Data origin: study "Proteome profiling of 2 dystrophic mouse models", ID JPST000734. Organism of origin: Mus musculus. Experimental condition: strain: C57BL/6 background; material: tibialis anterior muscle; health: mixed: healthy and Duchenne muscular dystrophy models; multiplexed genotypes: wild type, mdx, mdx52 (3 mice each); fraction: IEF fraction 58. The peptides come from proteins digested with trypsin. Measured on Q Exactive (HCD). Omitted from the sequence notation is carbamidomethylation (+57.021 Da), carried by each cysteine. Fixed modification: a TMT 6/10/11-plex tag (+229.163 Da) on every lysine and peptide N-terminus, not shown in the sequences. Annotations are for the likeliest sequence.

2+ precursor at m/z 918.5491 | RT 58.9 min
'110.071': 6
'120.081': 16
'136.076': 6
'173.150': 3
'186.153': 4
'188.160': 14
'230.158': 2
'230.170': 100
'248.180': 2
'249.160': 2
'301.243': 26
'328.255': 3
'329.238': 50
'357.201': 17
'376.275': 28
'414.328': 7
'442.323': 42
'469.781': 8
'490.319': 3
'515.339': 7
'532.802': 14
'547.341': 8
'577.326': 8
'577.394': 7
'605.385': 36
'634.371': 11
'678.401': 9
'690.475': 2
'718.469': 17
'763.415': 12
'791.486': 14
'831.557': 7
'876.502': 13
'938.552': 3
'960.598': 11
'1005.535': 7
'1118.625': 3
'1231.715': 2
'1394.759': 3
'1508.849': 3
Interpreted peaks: 376.275 = y1 +K, 490.319 = y2 +N, 547.341 = y3 +G, 634.371 = y4 +S, 763.415 = y5 +E, 876.502 = y6 +L, 1005.535 = y7 +E, 1118.625 = y8 +L, 1231.715 = y9 +L, 1394.759 = y10 +Y, 329.238 = b1 +V, 442.323 = b2 +L, 605.385 = b3 +Y, 718.469 = b4 +L, 831.557 = b5 +L, 960.598 = b6 +E, 301.243 = a1, 414.328 = a2, 577.394 = a3, 690.475 = a4, 136.076 = imm Y, 230.170 = intact tag
Top candidate: VLYLLELESGNK
Probability: 99%
Mods: only the fixed ones; Formula: C79[13C]8H144N16[15N]2O24; Theoretical neutral mass: 1835.0810 Da; Mass error: +1.4 ppm; Matched intensity: 75%; Bonds covered: 11 of 11; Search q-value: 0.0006; Protein: Small subunit processome component 20 homolog (Utp20, Q5XG71); Species: Mus musculus; Measured neutral mass: 1835.084 Da; Stretches of unproven order: none